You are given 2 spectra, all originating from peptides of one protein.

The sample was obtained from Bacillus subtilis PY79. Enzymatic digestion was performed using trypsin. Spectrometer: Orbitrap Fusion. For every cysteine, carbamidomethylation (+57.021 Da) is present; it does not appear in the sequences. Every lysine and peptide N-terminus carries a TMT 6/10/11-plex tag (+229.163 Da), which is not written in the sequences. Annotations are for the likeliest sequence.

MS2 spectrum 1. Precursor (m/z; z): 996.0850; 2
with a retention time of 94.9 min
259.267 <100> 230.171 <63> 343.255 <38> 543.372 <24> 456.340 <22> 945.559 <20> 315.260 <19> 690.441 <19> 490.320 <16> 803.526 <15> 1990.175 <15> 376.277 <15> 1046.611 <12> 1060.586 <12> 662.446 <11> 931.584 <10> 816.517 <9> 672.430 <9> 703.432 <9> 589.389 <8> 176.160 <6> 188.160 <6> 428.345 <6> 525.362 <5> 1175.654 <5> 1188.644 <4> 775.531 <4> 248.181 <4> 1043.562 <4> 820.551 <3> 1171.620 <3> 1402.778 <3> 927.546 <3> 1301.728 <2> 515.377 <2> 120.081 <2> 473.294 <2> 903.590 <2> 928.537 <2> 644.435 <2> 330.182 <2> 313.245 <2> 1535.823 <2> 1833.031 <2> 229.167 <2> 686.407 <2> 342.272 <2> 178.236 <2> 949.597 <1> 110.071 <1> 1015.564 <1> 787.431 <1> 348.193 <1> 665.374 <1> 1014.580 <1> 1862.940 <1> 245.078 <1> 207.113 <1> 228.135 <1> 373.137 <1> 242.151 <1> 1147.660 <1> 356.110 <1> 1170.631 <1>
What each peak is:
376.277,y1 +K
490.320,y2 +N
589.389,y3 +V
703.432,y4 +N
816.517,y5 +L
945.559,y6 +E
1060.586,y7 +N[Deamidated]
1188.644,y8 +Q
1301.728,y9 +L
1535.823,y11 +SF
343.255,b1 +L
456.340,b2 +I
543.372,b3 +S
690.441,b4 +F
803.526,b5 +L
931.584,b6 +Q
1046.611,b7 +N[Deamidated]
1175.654,b8 +E
1402.778,b10 +LN
473.294,y2-NH3
686.407,y4-NH3
927.546,y6-H2O
928.537,y6-NH3
1043.562,y7-NH3
1170.631,y8-H2O
1171.620,y8-NH3
525.362,b3-H2O
672.430,b4-H2O
315.260,a1
428.345,a2
515.377,a3
662.446,a4
775.531,a5
903.590,a6
1147.660,a8
228.135,internal-LN
242.151,internal-LQ
245.078,internal-N[Deamidated]E
330.182,internal-ISF-H2O
348.193,internal-ISF
373.137,internal-QN[Deamidated]E
120.081,F immonium
230.171,tag ion
Putative peptide: LISFLQN[Deamidated]ELNVNK [secure]

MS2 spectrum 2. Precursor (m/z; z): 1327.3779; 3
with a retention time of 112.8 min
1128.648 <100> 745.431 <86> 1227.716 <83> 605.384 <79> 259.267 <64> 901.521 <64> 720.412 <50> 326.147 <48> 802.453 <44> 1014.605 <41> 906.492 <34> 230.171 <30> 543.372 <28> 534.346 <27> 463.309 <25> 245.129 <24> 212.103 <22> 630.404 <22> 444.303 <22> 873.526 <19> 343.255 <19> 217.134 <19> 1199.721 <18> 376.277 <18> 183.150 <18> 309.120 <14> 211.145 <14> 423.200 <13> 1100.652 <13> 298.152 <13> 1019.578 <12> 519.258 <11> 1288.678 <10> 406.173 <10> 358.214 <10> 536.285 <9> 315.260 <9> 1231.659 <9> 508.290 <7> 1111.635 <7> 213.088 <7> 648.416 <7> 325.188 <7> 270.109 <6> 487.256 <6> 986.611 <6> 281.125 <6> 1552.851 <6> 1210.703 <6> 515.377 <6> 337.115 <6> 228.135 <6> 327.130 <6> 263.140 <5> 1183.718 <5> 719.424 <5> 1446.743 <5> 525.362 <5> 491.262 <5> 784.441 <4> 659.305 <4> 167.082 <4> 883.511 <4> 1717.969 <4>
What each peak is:
376.277,y1 +K
463.309,y2 +S
534.346,y3 +A
605.384,y4 +A
720.412,y5 +N[Deamidated]
906.492,y6 +W
1019.578,y7 +I
1231.659,y9 +PD
1288.678,y10 +G
1446.743,y12 +GT
343.255,b1 +I
444.303,b2 +T
543.372,b3 +V
630.404,b4 +S
745.431,b5 +N[Deamidated]
802.453,b6 +G
901.521,b7 +V
1014.605,b8 +L
1128.648,b9 +N
1227.716,b10 +V
1552.851,b13 +PNN
525.362,b3-H2O
784.441,b6-H2O
883.511,b7-H2O
315.260,a1
515.377,a3
873.526,a7
986.611,a8
1100.652,a9
1199.721,a10
183.150,internal-PI-CO
211.145,internal-PI
212.103,internal-PN
213.088,internal-PD
217.134,internal-PF-CO
228.135,internal-LN
245.129,internal-PF
270.109,internal-GPD
325.188,internal-NPI
326.147,internal-PNN
358.214,internal-IPF
423.200,internal-PNNP
487.256,internal-PFIE
536.285,internal-PNNPI
659.305,internal-PFIEGD
230.171,tag ion
Putative peptide: ITVSN[Deamidated]GVLNVPNNPIIPFIEGDGTGPDIWN[Deamidated]AASK [secure]

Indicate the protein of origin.
Isocitrate dehydrogenase [NADP] (icd, P39126).

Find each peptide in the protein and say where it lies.
ITVSNGVLNVPNNPIIPFIEGDGTGPDIWNAASK (7-40), LISFLQNELNVNK (166-178).

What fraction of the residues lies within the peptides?
47 of its 423 residues (11%).